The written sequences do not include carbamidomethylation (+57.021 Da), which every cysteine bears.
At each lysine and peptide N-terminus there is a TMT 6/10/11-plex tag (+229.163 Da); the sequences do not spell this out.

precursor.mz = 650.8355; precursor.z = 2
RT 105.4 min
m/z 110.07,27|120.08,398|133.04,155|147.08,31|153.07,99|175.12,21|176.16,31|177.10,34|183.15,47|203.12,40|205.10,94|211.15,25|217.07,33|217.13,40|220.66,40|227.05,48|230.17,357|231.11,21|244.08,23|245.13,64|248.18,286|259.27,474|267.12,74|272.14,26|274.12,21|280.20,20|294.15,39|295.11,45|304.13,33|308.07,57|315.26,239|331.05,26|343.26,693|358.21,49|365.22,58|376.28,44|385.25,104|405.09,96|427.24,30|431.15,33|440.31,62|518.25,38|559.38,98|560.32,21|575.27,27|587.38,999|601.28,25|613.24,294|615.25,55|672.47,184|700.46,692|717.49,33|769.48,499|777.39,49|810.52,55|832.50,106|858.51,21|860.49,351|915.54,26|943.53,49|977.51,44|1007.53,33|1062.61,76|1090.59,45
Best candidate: IPFLCM[+15.9949]FGA
Probability: 99%
Mods: oxidation on M6; Formula: C58[13C]4H94N11[15N]O14S2; Calculated mass: 1299.6558 Da; Backbone bonds with an ion: 7 of 8; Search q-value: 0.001; Protein match: Stage V sporulation protein AD (spoVAD, P40869); Organism: Bacillus subtilis; Cleavage: one end was not made by the enzyme; Order not fixed by the main ion series: G8-A9
Fragment matches:
147.08: y2 +GA
294.15: y3 +F
343.26: b1 +I
440.31: b2 +P
587.38: b3 +F
700.46: b4 +L
860.49: b5 +C
1007.53: b6 +M[+15.9949]
943.53: b6-CH4SO
315.26: a1
559.38: a3
672.47: a4
832.50: a5
177.10: internal FG-CO
205.10: internal FG
217.13: internal PF-CO
245.13: internal PF
267.12: internal M[+15.9949]F-CO
274.12: internal LC
295.11: internal M[+15.9949]F
308.07: internal CM[+15.9949]
358.21: internal PFL
518.25: internal PFLC
120.08: imm F
133.04: imm C(cam)
230.17: tag ion

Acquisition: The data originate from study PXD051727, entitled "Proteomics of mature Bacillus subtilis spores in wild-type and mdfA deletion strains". Sample origin: Bacillus subtilis PY79. Sample conditions: strain: PY79; material: mature spores; extract: high pH reversed-phase peptide fraction; fraction: 8. Cleavage enzyme: trypsin. The spectra were recorded on Orbitrap Fusion.